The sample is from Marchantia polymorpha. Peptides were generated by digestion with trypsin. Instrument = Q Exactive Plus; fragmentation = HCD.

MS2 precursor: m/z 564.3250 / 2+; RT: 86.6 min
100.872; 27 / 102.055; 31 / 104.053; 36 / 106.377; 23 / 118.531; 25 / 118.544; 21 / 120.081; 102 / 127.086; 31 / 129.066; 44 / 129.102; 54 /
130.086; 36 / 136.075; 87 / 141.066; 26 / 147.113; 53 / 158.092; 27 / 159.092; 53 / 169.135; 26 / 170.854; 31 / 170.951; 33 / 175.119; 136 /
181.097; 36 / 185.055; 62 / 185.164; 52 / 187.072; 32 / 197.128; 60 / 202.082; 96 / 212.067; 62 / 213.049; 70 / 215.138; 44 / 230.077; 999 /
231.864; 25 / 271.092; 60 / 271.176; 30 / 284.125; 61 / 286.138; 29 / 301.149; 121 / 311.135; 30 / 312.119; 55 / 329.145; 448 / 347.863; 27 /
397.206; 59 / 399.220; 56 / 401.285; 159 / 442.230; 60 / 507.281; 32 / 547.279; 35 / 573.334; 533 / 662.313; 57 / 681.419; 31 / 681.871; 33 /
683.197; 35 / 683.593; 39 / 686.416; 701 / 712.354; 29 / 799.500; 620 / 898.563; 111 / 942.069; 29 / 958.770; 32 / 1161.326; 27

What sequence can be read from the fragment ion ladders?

For precursor m/z 564.3250 and charge 2+: neutral mass 1126.635 Da.

y series, reading in from the C-terminus, initial value water plus a proton (19.018):
y1 175.119: +156.101 = R
y3 401.285: +226.166 = tentatively L/I + L/I
y5 573.334: +172.049 = a gap, perhaps D + G
y6 686.416: +113.082 = L/I
y7 799.500: +113.084 = L/I
y8 898.563: +99.063 = V
From the final y ion to the full peptide (MH+): 229.08 = a gap, perhaps D + N

b series from the N-terminal end, starting value H+ (1.007):
b2 230.077: +229.070 = a gap, perhaps D + N
b3 329.145: +99.068 = V
b4 442.230: +113.085 = L/I

Combined: {229.070}VLL{172.049}{226.166}R. These steps give only the mass of each gap. Leu and Ile weigh the same, so both are written L.

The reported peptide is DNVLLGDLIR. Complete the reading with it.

DN accounts for the 229.070 gap (calc. 229.070).
GD accounts for the 172.049 gap (calc. 172.048).
LI accounts for the 226.166 gap (calc. 226.168).
Whole peptide: calculated 1126.635 Da, measured 1126.635.

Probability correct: 0.99
Ion assignments: 158.092 -> y1-NH3; 175.119 -> y1; 202.082 -> a2; 212.067 -> b2-H2O; 213.049 -> b2-NH3; 230.077 -> b2; 271.176 -> y2-NH3; 286.138 -> internal LGD; 301.149 -> a3; 311.135 -> b3-H2O; 312.119 -> b3-NH3; 329.145 -> b3; 399.220 -> internal LLGD; 401.285 -> y3; 442.230 -> b4; 573.334 -> y5; 686.416 -> y6; 799.500 -> y7; 898.563 -> y8